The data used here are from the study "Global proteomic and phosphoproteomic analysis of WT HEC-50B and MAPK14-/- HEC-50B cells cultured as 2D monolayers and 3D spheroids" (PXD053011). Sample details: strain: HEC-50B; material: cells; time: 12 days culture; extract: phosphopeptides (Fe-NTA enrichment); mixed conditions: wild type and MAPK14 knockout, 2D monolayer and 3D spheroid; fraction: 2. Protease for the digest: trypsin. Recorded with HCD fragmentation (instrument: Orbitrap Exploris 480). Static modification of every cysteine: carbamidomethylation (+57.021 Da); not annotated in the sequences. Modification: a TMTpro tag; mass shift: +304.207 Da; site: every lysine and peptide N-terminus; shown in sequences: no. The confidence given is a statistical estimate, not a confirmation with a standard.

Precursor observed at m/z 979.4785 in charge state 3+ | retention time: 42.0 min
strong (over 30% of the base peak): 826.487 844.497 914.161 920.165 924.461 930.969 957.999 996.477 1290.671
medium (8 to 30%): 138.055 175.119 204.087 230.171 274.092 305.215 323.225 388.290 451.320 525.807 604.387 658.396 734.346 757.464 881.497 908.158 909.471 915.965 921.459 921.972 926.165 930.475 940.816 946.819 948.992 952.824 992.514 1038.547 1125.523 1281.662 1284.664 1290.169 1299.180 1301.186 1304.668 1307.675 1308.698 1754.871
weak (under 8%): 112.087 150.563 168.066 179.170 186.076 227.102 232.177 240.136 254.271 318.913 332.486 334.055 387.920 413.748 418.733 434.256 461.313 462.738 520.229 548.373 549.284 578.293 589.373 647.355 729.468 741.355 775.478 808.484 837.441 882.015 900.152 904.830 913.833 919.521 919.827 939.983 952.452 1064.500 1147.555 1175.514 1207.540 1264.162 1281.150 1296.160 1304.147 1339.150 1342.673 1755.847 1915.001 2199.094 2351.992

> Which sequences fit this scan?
{"RQS[+79.9663]VS[+79.9663]PPYKEPSAYQSSTR": "very strong, 99%"}

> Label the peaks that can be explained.
175.119 y_1, 578.293 y_5, 741.355 y_6, 996.477 y_9, 1125.523 y_10, 909.471 y_13^2+, 1915.001 y_14, 957.999 y_14^2+, 461.313 b_1, 589.373 b_2, 948.992 y_14-18^2+, 992.514 y_15-98^2+, 658.396 b_3-98, 757.464 b_4-98, 837.441 b_4-18, 924.461 b_5-98, 462.738 b_5-98^2+, 946.819 precursor-98^3+, 919.521 int PPYKE, 112.087 imm R-17, 305.215 intact tag

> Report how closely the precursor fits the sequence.
Error +0.3 ppm vs. calculated m/z 979.4782.